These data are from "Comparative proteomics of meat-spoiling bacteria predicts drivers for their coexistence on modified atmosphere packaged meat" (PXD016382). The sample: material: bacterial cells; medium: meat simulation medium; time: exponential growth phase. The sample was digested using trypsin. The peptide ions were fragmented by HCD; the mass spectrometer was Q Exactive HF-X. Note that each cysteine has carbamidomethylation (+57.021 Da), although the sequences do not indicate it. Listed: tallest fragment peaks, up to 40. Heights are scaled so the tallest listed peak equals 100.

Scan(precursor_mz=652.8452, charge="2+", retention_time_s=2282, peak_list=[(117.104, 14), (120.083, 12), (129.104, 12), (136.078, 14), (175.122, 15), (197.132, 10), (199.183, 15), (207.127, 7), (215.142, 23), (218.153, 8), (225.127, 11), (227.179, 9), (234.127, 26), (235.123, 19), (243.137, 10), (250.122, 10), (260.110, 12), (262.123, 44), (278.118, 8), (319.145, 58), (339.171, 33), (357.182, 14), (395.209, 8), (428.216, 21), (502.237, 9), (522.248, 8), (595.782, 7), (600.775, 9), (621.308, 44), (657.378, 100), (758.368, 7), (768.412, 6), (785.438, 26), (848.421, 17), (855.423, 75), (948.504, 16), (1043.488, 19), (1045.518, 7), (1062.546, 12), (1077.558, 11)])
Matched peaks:
mz,ion
175.122,y1 +R
657.378,y6
785.438,y7 +Q
948.504,y8 +Y
1062.546,y9 +N
243.137,b2 +EL
357.182,b3 +N
768.412,y7-NH3
1045.518,y9-NH3
225.127,b2-H2O
339.171,b3-H2O
502.237,b4-H2O
215.142,a2
136.078,imm(Y)
Putative IDs:
- ELNYQPNSLAR - 99%
Molecular formula: C56H89N17O19
Matched intensity: 38%
Observed mass: 1303.676 Da